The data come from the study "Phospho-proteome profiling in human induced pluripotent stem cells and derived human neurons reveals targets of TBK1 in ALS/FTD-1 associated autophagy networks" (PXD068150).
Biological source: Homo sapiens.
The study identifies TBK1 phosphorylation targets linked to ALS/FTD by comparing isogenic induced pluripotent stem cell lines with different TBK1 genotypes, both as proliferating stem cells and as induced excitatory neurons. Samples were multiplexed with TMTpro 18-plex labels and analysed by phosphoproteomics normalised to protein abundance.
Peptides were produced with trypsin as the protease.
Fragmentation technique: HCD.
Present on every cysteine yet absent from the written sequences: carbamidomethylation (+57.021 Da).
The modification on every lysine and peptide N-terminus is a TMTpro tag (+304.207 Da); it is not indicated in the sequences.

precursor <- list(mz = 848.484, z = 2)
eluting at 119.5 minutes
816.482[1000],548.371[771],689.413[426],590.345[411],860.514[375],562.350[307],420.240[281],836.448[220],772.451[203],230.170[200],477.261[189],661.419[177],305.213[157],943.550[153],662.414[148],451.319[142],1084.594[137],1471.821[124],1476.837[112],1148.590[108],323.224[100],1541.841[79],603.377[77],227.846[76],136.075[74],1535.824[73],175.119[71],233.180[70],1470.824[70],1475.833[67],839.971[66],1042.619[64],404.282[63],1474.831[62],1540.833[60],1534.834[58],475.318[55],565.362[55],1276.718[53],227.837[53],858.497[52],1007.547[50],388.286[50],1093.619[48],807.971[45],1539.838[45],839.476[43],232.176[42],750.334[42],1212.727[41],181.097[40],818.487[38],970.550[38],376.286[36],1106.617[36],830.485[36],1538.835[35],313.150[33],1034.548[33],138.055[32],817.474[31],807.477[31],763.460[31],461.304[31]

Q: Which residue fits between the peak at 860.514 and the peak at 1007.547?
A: The gap comes to 147.033. The residue that fits is methionine (M) with oxidation, residue mass 147.035.

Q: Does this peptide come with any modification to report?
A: Yes; oxidation on M5.

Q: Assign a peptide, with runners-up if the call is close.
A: DGIVM[+15.9949]PTNPK
Posterior probability: 0.99
Alternatives: n/a

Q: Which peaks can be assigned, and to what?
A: 451.319 y1, 548.371 y2, 662.414 y3, 763.460 y4, 860.514 y5, 1007.547 y6, 1106.617 y7, 1276.718 y9, 420.240 b1, 477.261 b2, 590.345 b3, 689.413 b4, 836.448 b5, 1034.548 b7, 1148.590 b8, 943.550 y6-CH4SO, 1042.619 y7-CH4SO, 1212.727 y9-CH4SO, 772.451 b5-CH4SO, 970.550 b7-CH4SO, 1084.594 b8-CH4SO, 562.350 a3, 661.419 a4, 816.482 parent-CH4SO++, 839.476 parent-H2O++, 839.971 parent-NH3++, 313.150 internal PTN, 305.213 tag ion

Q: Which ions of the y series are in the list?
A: y1, y2, y3, y4, y5, y6, y7 and y9.